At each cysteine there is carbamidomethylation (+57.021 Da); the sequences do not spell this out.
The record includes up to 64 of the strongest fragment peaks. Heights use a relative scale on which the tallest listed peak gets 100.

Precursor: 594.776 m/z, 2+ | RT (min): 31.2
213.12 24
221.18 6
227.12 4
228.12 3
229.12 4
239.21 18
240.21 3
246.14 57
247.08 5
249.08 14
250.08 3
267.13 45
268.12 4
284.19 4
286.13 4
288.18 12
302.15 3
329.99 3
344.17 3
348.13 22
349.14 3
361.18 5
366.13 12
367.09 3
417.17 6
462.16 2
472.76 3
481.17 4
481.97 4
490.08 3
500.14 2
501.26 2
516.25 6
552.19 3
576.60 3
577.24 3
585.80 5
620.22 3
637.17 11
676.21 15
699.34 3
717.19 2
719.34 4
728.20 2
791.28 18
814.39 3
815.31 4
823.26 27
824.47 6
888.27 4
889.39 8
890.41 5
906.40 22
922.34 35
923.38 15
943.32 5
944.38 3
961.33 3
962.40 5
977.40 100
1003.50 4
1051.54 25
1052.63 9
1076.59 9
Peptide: HEVWFEDAR (confident, 99%)
Modified residues: none | Molecular formula: C54H73N15O16 | Monoisotopic mass: 1187.5360 Da | Share of listed intensity explained: 49% | Observed mass: 1187.537 Da | Order not fixed by the main ion series: A8-R9
Marked peaks:
* 246.14 = y(2)
* 267.13 = b(2)
* 922.34 = y(7)
* 823.26 = y(6)
* 1051.54 = y(8)
* 348.13 = b(3)-H2O
* 239.21 = a(2)
* 923.38 = y(7) iso1
* 249.08 = b(2)-H2O
* 366.13 = b(3)
* 637.17 = y(5)
* 1052.63 = y(8) iso1
* 361.18 = y(3)
* 943.32 = b(7)
* 229.12 = y(2)-NH3
* 490.08 = y(4)
* 344.17 = y(3)-NH3
* 944.38 = b(7) iso1
* 552.19 = b(4)
* 699.34 = b(5)
* 367.09 = b(3) iso1
* 620.22 = y(5)-NH3

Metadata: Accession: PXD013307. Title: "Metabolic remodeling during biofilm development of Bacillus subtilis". This sample is of Bacillus subtilis subsp. subtilis NCIB 3610 = ATCC 6051 = DSM 10 origin. The enzyme used for digestion was trypsin. Ions fragmented via HCD. Fragment m/z values are accurate only to about 0.5.